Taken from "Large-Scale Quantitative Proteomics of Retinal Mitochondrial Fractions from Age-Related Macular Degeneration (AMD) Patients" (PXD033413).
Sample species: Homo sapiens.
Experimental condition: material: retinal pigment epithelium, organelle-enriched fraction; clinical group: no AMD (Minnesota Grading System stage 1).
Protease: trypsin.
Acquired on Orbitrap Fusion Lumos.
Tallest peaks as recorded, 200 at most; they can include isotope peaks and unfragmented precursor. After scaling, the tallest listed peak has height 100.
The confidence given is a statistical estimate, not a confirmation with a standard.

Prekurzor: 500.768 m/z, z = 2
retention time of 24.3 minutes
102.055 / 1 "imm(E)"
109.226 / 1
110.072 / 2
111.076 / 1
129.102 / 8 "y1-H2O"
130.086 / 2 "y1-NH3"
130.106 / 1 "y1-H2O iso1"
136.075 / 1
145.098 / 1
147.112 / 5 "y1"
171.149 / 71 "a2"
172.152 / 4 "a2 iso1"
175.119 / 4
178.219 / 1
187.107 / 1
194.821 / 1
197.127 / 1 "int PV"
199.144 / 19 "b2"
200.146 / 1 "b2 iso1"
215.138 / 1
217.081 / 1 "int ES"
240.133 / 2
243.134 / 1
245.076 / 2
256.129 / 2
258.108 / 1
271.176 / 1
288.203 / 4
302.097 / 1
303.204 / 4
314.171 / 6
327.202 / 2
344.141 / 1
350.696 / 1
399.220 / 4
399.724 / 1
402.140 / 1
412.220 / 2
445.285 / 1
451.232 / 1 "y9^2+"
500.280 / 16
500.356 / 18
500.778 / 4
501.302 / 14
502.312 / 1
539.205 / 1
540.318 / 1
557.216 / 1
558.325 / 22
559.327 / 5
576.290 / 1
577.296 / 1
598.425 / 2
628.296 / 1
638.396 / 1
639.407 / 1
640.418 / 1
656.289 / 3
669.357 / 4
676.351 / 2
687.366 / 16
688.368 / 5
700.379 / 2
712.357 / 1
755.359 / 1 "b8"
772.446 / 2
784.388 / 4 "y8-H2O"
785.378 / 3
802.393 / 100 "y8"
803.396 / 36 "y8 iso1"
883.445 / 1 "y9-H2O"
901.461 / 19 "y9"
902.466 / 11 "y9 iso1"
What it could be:
#1 VVGESGEPVK [high, 90%]
Modifications: none; Formula: C43H73N11O16; Theoretical neutral mass: 999.5237 Da; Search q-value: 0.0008; Neutral mass: 999.521 Da